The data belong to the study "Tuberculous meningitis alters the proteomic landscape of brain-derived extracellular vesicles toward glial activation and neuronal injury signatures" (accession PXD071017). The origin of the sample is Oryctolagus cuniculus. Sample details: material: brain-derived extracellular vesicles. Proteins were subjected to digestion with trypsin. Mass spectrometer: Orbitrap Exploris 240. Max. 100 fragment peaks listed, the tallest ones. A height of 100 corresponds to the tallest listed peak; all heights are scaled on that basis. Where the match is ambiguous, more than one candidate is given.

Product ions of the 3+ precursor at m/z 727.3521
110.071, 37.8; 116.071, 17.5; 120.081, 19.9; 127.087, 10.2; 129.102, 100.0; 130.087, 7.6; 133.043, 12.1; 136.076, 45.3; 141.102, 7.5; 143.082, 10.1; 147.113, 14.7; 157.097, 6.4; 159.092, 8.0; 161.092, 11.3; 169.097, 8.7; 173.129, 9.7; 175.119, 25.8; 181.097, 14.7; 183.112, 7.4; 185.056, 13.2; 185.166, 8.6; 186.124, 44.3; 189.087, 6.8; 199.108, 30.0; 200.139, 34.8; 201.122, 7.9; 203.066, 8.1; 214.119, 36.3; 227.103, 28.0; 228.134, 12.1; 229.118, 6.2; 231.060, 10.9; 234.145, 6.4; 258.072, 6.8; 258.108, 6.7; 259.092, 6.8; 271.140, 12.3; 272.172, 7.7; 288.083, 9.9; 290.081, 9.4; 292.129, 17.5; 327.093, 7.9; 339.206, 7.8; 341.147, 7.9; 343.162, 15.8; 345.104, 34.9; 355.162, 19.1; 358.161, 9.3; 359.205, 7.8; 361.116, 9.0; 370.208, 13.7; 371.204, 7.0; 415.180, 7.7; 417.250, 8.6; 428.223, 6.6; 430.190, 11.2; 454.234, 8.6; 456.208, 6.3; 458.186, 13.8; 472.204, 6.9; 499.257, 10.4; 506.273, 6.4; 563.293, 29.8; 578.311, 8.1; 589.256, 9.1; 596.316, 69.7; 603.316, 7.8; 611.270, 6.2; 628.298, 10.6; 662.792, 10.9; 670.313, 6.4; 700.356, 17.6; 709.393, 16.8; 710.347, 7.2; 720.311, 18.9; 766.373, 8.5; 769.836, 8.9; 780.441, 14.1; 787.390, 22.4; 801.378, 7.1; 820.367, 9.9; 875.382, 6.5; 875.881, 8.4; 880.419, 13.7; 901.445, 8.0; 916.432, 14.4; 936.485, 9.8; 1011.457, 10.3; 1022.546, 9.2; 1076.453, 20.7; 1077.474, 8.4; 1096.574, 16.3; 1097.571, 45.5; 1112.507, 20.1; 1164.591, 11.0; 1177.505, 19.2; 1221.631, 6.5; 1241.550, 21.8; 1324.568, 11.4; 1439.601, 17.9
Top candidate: DDGGIVIC[Carbamidomethyl]EAQNQALPAGHSK
Assignment confidence: 0.99
Monoisotopic mass: 2179.0328 Da | Error: +0.8 ppm | Cleavages seen: 14 of 20 | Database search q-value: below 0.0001 | From protein: Cell adhesion molecule 4 (CADM4, A0A5F9DC67) | Precursor neutral mass: 2179.034 Da | Residues the ladder does not order: V6-E9, A10-Q11, N12-Q13
Peak labels: 147.113: y1, 234.145: y2, 371.204: y3, 428.223: y4, 499.257: y5, 596.316: y6, 709.393: y7, 780.441: y8, 1022.546: y10, 1221.631: y12, 231.060: b2, 288.083: b3, 345.104: b4, 458.186: b5, 129.102: y1-H2O, 130.087: y1-NH3, 578.311: y6-H2O, 327.093: b4-H2O, 203.066: a2, 430.190: a5, 228.134: internal-GGI, 339.206: internal-LPAG, 343.162: internal-DGGI, 361.116: internal-C[Carbamidomethyl]EA, 110.071: imm. H, 133.043: imm. C(cam)
Probably co-isolated: STPEQTVDFTC[Carbamidomethyl]ESHGFSPR [z=3] - 175.119: y1, 189.087: b2, 272.172: y2, 359.205: y3, 415.180: b4, 506.273: y4, 563.293: y5, 700.356: y6, 787.390: y7, 916.432: y8, 1076.453: y9, 1177.505: y10, 1324.568: y11, 1439.601: y12